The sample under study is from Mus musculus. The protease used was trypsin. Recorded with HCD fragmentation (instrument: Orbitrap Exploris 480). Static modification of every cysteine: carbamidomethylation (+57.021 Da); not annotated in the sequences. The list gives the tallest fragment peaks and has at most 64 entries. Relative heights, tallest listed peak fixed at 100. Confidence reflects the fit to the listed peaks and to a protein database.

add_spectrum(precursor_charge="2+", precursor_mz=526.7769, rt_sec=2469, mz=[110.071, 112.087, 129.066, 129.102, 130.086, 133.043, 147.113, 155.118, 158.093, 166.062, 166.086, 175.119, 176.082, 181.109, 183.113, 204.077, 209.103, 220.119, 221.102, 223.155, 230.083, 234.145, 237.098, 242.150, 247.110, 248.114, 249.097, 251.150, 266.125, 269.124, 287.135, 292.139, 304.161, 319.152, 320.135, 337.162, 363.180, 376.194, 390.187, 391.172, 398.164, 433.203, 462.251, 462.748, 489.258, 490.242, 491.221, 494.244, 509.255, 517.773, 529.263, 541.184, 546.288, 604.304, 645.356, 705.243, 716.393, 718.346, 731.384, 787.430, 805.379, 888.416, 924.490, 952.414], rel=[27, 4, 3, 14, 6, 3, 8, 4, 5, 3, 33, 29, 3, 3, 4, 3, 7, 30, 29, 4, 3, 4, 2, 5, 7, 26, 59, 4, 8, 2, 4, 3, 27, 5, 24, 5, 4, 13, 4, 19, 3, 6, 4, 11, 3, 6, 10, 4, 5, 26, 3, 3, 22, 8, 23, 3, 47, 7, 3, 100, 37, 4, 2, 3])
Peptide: QHAAVLEER
How sure: confident, 99%
Also possible: none in contention
Molecular formula: C44H73N15O15
Precursor error: -1.7 ppm
Explained intensity: 65%
Cleavages seen: 8 of 8
Source protein: Bifunctional 3'-phosphoadenosine 5'-phosphosulfate synthase 2 (Papss2, O88428)
Protein positions: 467-475
Taxon: Mus musculus
Observed mass: 1051.539 Da
Order taken from the database: none
Fragment ions:
175.119  y1
304.161  y2
433.203  y3
546.288  y4
645.356  y5
716.393  y6
787.430  y7
924.490  y8
462.748  y8(2+)
266.125  b2
337.162  b3
158.093  y1-NH3
287.135  y2-NH3
529.263  y4-NH3
248.114  b2-H2O
249.097  b2-NH3
319.152  b3-H2O
320.135  b3-NH3
390.187  b4-H2O
391.172  b4-NH3
489.258  b5-H2O
490.242  b5-NH3
731.384  b7-H2O
517.773  p-H2O(2+)
181.109  int HA-CO
209.103  int HA
242.150  int AAV
110.071  immonium H
112.087  immonium R-NH3
Likely co-fragmented peptide: VM[Oxidation]SNLDSNR, 2+, precursor 526.24. Ions: b2 247.110, y3 376.194, y4 491.221, y5 604.304, y6 718.346, y7 805.379, y8 952.414